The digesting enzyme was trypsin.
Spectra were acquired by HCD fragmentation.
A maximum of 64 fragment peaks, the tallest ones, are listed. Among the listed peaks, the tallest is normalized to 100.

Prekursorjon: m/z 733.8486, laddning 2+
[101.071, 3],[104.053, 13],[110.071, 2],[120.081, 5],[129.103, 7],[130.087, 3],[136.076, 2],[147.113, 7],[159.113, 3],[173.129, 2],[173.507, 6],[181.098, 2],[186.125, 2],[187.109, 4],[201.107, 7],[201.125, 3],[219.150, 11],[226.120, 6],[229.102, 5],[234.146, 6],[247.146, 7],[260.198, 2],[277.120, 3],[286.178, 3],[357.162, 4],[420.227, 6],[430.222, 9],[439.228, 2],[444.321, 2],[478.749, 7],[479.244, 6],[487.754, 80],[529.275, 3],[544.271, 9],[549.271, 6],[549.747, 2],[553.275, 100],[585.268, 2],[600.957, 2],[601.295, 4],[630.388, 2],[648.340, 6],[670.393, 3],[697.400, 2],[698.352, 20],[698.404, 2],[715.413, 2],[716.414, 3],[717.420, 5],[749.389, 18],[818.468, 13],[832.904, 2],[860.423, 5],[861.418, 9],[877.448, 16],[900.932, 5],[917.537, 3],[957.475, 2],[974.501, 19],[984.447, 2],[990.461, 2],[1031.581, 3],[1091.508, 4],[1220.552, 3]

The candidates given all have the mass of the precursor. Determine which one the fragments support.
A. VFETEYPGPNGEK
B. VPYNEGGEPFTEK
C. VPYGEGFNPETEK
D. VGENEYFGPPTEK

A; VFETEYPGPNGEK.

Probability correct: 99%
Fragment ions: 698.352 [y7], 219.150 [a2], 544.271 [y5], 861.418 [y8], 247.146 [b2], 147.113 [y1], 129.103 [y1-H2O], 120.081 [imm. F], 1091.508 [y10], 601.295 [y6], 1220.552 [y11], 130.087 [y1-NH3], 990.461 [y9], 136.076 [imm. Y]